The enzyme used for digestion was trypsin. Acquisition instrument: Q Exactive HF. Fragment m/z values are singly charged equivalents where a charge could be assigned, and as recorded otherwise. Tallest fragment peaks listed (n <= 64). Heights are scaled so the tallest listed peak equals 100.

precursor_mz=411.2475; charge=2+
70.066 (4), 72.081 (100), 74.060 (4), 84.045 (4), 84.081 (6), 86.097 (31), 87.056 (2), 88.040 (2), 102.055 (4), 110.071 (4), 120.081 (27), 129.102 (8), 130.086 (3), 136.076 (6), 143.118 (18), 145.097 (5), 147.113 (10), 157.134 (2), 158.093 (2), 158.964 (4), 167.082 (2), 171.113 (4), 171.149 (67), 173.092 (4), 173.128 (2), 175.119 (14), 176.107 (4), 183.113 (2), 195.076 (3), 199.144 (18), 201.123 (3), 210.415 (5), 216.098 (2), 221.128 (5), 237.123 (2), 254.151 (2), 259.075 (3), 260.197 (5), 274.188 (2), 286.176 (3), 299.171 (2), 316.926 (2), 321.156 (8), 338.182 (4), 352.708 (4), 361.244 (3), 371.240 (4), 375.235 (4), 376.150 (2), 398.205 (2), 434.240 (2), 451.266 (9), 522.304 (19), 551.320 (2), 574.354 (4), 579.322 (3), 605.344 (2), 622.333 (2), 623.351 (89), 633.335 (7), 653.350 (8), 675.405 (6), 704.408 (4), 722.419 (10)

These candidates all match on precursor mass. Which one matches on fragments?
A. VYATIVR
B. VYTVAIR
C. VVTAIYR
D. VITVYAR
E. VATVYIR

Chosen: C (VVTAIYR). b and y ion matches: 3 for A, 2 for B, 7 for C, 2 for D and 4 for E.

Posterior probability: 99%
Marked peaks: 72.081 = imm(V), 74.060 = imm(T), 86.097 = imm(L/I), 136.076 = imm(Y), 145.097 = int(TA-CO), 158.093 = y1-NH3, 171.149 = a2, 173.092 = int(TA), 173.128 = int(VT-CO), 175.119 = y1, 183.113 = int(VT-H2O), 199.144 = b2, 201.123 = int(VT), 286.176 = int(TAI), 321.156 = y2-NH3, 338.182 = y2, 352.708 = y6-H2O++, 434.240 = y3-NH3, 451.266 = y3, 522.304 = y4, 605.344 = y5-H2O, 623.351 = y5, 704.408 = y6-H2O, 722.419 = y6